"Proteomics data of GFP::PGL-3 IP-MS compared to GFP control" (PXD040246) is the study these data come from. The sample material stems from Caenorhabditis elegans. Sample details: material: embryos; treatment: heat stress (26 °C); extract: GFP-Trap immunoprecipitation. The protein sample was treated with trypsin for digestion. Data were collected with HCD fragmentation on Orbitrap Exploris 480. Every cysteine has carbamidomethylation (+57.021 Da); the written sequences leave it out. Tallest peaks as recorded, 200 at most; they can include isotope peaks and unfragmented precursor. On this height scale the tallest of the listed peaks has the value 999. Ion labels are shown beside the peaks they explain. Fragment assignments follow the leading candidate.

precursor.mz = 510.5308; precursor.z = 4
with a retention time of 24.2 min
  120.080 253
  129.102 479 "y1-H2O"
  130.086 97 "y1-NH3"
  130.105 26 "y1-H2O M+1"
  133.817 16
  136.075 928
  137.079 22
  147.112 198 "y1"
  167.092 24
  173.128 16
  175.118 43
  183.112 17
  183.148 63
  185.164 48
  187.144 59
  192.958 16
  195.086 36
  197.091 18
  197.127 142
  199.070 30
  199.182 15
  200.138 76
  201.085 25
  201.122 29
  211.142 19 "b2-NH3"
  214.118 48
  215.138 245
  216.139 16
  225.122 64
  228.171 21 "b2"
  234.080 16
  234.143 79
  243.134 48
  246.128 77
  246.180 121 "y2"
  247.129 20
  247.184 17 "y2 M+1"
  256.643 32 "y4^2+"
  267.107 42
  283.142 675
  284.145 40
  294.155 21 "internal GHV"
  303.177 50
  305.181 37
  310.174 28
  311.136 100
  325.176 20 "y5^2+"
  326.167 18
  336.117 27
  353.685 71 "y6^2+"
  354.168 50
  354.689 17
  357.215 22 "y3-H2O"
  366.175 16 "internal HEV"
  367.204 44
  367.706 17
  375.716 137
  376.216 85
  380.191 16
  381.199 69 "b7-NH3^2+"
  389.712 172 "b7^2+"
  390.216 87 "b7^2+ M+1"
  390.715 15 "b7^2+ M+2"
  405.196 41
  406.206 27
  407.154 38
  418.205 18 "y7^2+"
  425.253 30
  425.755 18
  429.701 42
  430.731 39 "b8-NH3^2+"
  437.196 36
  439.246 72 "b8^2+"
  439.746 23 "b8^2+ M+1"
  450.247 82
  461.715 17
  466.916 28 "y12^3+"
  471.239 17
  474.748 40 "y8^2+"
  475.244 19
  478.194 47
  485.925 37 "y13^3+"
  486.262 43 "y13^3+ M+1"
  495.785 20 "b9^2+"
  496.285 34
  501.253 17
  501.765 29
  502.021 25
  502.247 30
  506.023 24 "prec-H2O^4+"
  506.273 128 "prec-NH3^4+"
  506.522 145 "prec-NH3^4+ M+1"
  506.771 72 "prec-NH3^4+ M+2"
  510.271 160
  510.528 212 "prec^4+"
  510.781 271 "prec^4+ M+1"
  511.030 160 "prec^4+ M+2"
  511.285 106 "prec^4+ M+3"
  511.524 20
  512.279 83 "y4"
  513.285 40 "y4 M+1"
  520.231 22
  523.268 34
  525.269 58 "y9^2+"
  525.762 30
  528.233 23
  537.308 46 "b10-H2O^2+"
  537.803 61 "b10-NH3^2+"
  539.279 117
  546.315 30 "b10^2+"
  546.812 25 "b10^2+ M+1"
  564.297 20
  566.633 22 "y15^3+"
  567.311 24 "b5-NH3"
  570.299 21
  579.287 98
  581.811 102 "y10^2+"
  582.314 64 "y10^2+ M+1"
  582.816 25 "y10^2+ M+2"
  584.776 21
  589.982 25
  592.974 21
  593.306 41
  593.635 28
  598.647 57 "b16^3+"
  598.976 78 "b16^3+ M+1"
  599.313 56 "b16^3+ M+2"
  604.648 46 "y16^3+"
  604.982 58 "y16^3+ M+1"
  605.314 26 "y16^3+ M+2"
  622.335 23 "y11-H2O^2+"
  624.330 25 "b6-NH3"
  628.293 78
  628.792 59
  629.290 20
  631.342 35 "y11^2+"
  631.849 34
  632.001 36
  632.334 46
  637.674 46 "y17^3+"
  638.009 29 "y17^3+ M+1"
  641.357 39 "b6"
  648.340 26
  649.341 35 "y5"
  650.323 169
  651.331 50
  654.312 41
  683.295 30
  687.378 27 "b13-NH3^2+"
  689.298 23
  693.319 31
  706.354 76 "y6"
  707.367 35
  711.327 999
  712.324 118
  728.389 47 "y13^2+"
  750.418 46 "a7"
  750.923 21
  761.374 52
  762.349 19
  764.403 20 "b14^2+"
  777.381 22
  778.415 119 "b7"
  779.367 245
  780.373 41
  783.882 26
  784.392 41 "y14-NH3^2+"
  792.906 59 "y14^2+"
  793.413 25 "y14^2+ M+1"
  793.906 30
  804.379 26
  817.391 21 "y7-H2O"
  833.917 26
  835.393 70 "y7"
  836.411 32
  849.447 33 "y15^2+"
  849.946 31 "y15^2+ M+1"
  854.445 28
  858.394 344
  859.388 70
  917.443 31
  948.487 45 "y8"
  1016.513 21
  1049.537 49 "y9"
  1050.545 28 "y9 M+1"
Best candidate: KVNLEGHVLTIEGHHEVK
Conf.: almost certain
PTMs: none
Error: -0.9 ppm
Matched intensity: 38%
Cleavages seen: 16 of 17
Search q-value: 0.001
From protein: Stress-induced protein 1 (sip-1, Q20363)
Species: Caenorhabditis elegans
Measured neutral mass: 2038.094 Da
Stretches of unproven order: H15-E16